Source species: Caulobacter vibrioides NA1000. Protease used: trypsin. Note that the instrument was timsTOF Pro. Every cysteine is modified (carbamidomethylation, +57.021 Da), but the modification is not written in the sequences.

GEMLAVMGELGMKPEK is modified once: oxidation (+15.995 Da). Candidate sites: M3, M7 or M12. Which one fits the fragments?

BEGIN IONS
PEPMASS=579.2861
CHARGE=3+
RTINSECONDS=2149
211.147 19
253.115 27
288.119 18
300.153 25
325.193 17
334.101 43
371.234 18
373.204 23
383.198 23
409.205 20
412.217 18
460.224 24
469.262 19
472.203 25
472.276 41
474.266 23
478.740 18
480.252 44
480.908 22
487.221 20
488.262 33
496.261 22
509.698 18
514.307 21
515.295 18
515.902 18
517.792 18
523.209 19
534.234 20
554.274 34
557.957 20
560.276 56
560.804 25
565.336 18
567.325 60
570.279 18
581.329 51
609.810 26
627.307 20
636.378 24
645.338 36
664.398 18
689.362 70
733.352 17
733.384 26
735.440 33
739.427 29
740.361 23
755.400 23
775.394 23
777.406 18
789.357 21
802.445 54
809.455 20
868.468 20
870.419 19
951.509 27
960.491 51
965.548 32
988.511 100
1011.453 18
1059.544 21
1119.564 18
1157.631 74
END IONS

Modification at M3 explains b3 at 334.101, y10^2 at 560.276 and y12^2 at 645.338; modification at M7 does not. The modification must be on M3, not on M12, to fit y10^2 at 560.276, y6 at 689.362 and y9 at 988.511. Site = M3; peptide = GEM[Oxidation]LAVMGELGMKPEK.

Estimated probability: 0.99
Assigned peaks:
y3: 373.204
y6: 689.362
y7: 802.445
y9: 988.511
y10: 1119.564
y10^2: 560.276
y11^2: 609.810
y12^2: 645.338
y14^2: 775.394
b3: 334.101
GEL internal: 300.153